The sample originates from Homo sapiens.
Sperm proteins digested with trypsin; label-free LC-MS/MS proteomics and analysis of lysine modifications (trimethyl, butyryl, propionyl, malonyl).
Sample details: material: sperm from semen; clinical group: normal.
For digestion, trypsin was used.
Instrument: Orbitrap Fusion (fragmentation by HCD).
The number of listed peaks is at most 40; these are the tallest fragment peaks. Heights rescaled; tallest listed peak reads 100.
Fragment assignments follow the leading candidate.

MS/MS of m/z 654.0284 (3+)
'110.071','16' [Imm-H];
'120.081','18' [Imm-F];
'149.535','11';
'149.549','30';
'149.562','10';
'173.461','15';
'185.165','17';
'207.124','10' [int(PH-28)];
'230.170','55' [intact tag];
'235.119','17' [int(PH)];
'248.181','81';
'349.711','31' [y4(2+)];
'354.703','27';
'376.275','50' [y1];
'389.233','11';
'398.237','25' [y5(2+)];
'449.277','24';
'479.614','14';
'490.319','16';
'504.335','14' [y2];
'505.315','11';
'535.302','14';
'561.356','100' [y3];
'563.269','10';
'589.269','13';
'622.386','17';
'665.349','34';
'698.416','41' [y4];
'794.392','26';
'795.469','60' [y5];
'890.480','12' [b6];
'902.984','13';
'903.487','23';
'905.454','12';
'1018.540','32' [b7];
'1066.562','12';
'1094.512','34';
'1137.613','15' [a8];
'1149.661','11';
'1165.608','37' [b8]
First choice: [TMT6plex]-LPSEFSQFPHGQK[TMT6plex] - 99%
Mods: a TMT 6/10/11-plex tag on the N-terminus and a TMT 6/10/11-plex tag on K13; Formula: C85[13C]8H140N20[15N]2O24; Explained intensity: 52%; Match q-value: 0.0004; Organism: Homo sapiens; Residues whose order the peaks leave open: L1-S6